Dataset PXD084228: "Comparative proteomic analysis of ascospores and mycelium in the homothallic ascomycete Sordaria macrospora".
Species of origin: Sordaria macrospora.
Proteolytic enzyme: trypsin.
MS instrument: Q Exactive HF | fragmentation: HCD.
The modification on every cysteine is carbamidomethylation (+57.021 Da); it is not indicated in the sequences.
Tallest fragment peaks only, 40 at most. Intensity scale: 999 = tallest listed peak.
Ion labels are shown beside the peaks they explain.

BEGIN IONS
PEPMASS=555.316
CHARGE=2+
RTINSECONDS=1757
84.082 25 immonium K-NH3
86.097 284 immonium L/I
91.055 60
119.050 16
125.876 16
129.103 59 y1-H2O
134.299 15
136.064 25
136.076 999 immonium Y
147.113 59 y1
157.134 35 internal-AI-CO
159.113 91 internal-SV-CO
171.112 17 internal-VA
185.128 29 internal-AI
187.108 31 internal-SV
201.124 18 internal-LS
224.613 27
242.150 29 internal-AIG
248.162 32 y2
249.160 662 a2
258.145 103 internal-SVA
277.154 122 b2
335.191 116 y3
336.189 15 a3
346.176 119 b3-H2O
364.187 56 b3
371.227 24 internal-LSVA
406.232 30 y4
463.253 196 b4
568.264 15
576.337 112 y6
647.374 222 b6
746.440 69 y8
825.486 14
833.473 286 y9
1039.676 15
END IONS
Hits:
1. YLSVAIGASTK, 99%
Modifications: none; Formula: C50H84N12O16; Theoretical neutral mass: 1108.6128 Da; Backbone bonds with an ion: 9 of 10; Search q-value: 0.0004; Source protein: APP protein (app, Q50JB7); Protein positions: 41-51; Precursor neutral mass: 1108.617 Da